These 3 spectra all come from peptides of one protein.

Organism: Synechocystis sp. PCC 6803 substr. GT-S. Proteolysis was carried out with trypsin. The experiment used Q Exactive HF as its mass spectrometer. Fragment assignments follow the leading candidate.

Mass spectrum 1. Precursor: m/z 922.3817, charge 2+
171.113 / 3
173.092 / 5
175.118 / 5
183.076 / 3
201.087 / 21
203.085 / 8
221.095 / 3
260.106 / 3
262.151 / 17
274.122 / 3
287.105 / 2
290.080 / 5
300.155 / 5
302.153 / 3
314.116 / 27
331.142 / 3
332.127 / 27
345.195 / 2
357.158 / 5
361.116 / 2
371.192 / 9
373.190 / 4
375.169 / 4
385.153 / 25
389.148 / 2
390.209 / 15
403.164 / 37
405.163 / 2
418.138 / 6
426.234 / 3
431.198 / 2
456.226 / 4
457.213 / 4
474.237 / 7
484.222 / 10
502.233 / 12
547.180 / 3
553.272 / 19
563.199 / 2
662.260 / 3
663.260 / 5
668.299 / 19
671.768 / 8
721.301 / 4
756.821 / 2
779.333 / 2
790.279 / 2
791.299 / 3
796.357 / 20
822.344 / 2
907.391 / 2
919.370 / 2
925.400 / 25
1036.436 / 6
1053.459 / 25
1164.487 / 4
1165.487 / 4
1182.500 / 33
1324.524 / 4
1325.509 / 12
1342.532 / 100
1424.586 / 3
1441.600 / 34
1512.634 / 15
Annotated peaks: 171.113 is internal-AV | 173.092 is a2 | 175.118 is y1 | 183.076 is b2-H2O | 201.087 is b2 | 203.085 is internal-AM | 260.106 is internal-VC[+57.0215] | 262.151 is y2 | 274.122 is internal-AMA | 290.080 is internal-C[+57.0215]E | 302.153 is internal-MAV | 314.116 is b3-H2O | 331.142 is internal-AVC[+57.0215] | 332.127 is b3 | 373.190 is internal-AMAV | 375.169 is a4 | 385.153 is b4-H2O | 389.148 is internal-VC[+57.0215]E | 390.209 is y3 | 403.164 is b4 | 418.138 is internal-C[+57.0215]EQ | 474.237 is a5 | 484.222 is b5-H2O | 502.233 is b5 | 547.180 is internal-C[+57.0215]EQE | 553.272 is y4 | 662.260 is b6 | 663.260 is y10-NH3++ | 668.299 is y5 | 671.768 is y10++ | 721.301 is y11++ | 756.821 is y12++ | 779.333 is y6-NH3 | 791.299 is b7 | 796.357 is y6 | 822.344 is y13++ | 907.391 is y7-H2O | 919.370 is b8 | 925.400 is y7 | 1036.436 is y8-NH3 | 1053.459 is y8 | 1164.487 is y9-H2O | 1165.487 is y9-H2O 13C | 1182.500 is y9 | 1324.524 is y10-H2O | 1325.509 is y10-NH3 | 1342.532 is y10 | 1441.600 is y11 | 1512.634 is y12
Peptide: EAMAVC[+57.0215]EQEQDYQSR 99%

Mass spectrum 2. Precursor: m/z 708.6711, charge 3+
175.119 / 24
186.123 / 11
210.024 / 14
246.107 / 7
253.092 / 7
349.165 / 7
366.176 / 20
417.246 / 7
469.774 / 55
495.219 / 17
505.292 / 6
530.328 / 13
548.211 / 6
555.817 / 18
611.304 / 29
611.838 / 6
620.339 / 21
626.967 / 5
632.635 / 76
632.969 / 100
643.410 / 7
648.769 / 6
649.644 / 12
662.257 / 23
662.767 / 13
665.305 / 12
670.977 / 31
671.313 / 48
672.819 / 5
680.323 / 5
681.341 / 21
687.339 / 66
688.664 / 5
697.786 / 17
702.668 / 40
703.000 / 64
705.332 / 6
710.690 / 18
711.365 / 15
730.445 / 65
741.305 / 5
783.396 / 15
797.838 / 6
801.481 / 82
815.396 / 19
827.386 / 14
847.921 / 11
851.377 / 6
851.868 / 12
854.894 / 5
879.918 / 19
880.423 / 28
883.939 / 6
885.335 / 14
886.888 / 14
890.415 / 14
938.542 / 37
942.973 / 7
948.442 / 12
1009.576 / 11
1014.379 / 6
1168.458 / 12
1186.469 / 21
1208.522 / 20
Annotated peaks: 175.119 is y1 | 253.092 is internal-DH | 366.176 is b3 | 417.246 is y3 | 469.774 is y8++ | 495.219 is b4 | 505.292 is y9++ | 530.328 is y4 | 555.817 is y10++ | 620.339 is y11++ | 632.635 is y16+++ | 632.969 is y16+++ 13C | 643.410 is y5 | 662.257 is b11++ | 670.977 is y17+++ | 671.313 is y17+++ 13C | 687.339 is p-CH4SO+++ | 697.786 is b12++ | 702.668 is p-H2O+++ | 703.000 is p-NH3+++ | 730.445 is y6 | 741.305 is b13++ | 783.396 is y14-CH4SO++ | 797.838 is b14++ | 801.481 is y7 | 815.396 is y14++ | 847.921 is y15-CH4SO++ | 879.918 is y15++ | 880.423 is y15++ 13C | 885.335 is b7 | 938.542 is y8 | 948.442 is y16++ | 1009.576 is y9 | 1014.379 is b8 | 1168.458 is b10-H2O | 1186.469 is b10
Peptide: IDHEM[+15.9949]QDETAHASLLIER 99%

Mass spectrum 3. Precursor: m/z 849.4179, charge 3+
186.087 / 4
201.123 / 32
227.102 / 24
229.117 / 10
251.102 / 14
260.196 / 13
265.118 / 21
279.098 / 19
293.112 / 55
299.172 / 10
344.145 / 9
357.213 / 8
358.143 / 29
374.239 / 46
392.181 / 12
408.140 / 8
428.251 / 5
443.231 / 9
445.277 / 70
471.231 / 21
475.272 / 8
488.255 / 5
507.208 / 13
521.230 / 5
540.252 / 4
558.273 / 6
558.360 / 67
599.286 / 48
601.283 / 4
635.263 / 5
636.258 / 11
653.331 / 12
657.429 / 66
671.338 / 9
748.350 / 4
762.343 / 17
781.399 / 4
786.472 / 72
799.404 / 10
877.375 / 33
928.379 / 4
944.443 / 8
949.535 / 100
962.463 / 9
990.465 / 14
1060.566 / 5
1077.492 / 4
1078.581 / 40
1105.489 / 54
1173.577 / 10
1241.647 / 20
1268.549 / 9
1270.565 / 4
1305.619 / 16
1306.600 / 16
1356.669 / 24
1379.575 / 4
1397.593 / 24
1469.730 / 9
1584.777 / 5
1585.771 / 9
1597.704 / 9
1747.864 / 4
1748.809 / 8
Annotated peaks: 186.087 is internal-AN | 201.123 is b2 | 227.102 is internal-PE | 229.117 is internal-DL | 251.102 is internal-YD-CO | 260.196 is y2 | 265.118 is internal-YE-CO | 279.098 is internal-YD | 293.112 is internal-YE | 299.172 is internal-IAN | 344.145 is internal-DLD | 357.213 is y3-NH3 | 358.143 is internal-PEM | 374.239 is y3 | 392.181 is internal-YDL | 408.140 is internal-DYE | 428.251 is y4-NH3 | 445.277 is y4 | 471.231 is internal-PEML | 475.272 is y8++ | 507.208 is internal-YDLD | 540.252 is b5-H2O | 558.360 is y5 | 599.286 is internal-PEMLQ | 653.331 is b6-H2O | 657.429 is y6 | 671.338 is b6 | 762.343 is internal-PEMLQY | 781.399 is b7-H2O | 786.472 is y7 | 799.404 is b7 | 944.443 is b8-H2O | 949.535 is y8 | 962.463 is b8 | 1060.566 is y9-H2O | 1077.492 is b9 | 1078.581 is y9 | 1173.577 is y19++ | 1241.647 is y10 | 1305.619 is b11 | 1356.669 is y11 | 1584.777 is y13 | 1597.704 is b13 | 1747.864 is y14
Peptide: TVPEMLQYDLDYEYEVIANLK 99%

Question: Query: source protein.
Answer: Bacterial ferritin (bfrA, P24602).

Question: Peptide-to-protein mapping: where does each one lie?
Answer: IDHEMQDETAHASLLIER (44-61), TVPEMLQYDLDYEYEVIANLK (82-102), EAMAVCEQEQDYQSR (103-117).

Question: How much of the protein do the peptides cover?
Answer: The covered part amounts to 54 of 156 residues (35%).